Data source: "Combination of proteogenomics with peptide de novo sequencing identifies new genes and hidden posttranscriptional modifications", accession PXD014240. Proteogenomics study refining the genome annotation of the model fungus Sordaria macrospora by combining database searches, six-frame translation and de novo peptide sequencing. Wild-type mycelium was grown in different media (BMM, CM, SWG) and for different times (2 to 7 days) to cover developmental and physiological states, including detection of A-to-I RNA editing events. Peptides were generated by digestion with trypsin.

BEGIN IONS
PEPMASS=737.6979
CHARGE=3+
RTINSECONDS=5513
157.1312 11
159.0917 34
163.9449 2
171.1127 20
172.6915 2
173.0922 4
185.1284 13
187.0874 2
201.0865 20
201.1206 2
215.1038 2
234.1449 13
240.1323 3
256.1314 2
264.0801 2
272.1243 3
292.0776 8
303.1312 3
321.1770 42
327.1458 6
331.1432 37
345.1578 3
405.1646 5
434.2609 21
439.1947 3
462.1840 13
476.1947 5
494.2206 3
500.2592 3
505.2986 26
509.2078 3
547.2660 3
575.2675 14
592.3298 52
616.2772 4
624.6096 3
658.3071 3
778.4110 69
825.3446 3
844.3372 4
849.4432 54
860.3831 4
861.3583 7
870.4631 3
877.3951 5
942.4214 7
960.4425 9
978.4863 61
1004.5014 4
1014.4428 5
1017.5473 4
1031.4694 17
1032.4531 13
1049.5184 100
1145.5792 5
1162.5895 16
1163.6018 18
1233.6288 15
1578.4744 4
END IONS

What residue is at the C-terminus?
K, lysine.

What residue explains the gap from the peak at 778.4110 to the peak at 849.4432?
With a residue mass of 71.0371, alanine (A) matches the gap of 71.0322.

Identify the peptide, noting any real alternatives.
AVC[+57.0215]MLSNTTAIAEAWSALSSK
Certainty: 99%

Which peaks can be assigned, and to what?
imm. W at 159.0917, b2 at 171.1127, TA internal at 173.0922, AI internal at 185.1284, AE internal at 201.0865, y2 at 234.1449, AEA internal at 272.1243, C[+57.0215]M internal at 292.0776, SNT internal at 303.1312, y3 at 321.1770, AWS-H2O internal at 327.1458, b3 at 331.1432, AWS internal at 345.1578, C[+57.0215]ML internal at 405.1646, y4 at 434.2609, b4 at 462.1840, y5 at 505.2986, b5 at 575.2675, y6 at 592.3298, y7 at 778.4110, y8 at 849.4432, b8 at 877.3951, y9 at 978.4863, b10-H2O at 1031.4694, b10-NH3 at 1032.4531, y10 at 1049.5184, y11-NH3 at 1145.5792

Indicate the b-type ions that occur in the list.
b2, b3, b4, b5 and b8.